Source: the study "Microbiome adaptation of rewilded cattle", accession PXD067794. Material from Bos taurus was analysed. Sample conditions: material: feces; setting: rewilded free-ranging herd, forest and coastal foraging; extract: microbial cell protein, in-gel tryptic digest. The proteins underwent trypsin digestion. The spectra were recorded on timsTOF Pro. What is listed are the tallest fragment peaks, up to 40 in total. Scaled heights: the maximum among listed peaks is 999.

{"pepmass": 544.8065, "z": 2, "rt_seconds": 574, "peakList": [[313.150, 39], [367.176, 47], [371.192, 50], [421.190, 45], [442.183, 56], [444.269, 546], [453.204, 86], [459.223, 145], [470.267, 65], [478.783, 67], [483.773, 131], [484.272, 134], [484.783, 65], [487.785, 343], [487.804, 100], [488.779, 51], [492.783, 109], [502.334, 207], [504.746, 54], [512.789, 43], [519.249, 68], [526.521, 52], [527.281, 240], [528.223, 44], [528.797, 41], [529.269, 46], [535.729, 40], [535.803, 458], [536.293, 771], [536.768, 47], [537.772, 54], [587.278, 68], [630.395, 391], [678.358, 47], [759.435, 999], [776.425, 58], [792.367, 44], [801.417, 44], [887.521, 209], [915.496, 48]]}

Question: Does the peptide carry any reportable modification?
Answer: No, none to report.

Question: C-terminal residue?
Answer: R = arginine.

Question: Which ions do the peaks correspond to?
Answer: 313.150 b3-NH3 | 444.269 y7^2 | 459.223 b4 | 478.783 y8-H2O^2 | 487.785 y8^2 | 502.334 y4 | 535.803 precursor-H2O^2 | 536.293 precursor-NH3^2 | 587.278 b5 | 630.395 y5 | 759.435 y6 | 801.417 b7

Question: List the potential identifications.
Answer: {"NSKEQTLLR": "confident, 99%"}

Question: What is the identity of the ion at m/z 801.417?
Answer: Peak at m/z 801.417, assigned b7: the first 7 residues (NSKEQTL), charge 1+.

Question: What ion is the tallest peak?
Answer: The ion at m/z 759.435 is y6, corresponding to the last 6 residues (EQTLLR), charge 1+.

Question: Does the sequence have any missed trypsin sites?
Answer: Total missed: 1 (after K3).

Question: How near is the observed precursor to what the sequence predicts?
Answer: The deviation from the calculated m/z of 544.8066 is -0.1 ppm.